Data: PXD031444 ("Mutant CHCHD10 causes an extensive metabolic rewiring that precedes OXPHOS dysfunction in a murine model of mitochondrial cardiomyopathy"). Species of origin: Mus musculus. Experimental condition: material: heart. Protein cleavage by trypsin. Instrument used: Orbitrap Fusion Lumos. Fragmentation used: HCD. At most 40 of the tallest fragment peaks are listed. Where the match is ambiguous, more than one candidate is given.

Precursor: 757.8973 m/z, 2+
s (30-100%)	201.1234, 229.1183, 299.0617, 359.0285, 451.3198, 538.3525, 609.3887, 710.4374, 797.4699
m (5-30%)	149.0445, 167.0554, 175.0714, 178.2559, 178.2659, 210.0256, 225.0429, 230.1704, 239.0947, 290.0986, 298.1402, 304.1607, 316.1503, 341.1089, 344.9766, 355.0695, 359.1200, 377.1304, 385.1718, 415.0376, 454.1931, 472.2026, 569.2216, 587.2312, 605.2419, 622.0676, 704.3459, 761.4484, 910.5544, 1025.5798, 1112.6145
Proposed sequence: DLSSSDLSTASK(tmtpro), probability 99%
PTMs: a TMTpro tag on K12 | Molecular formula: C56[13C]7H108N14[15N]2O26 | Error: +0.3 ppm | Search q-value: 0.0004 | Protein: Pregnancy zone protein (Pzp, Q61838) | Position in protein: 1240-1251 | Species: Mus musculus | Observed mass: 1513.780 Da | Order taken from the database: D1-L2
Marked peaks: [(175.0714, "int(SS)"), (201.1234, "a2"), (229.1183, "b2"), (290.0986, "int(SSD)"), (298.1402, "b3-H2O"), (316.1503, "b3"), (377.1304, "int(SSSD)"), (385.1718, "b4-H2O"), (451.3198, "y1"), (472.2026, "b5-H2O"), (538.3525, "y2"), (587.2312, "b6-H2O"), (605.2419, "b6"), (609.3887, "y3"), (710.4374, "y4"), (797.4699, "y5"), (910.5544, "y6"), (1025.5798, "y7"), (1112.6145, "y8")]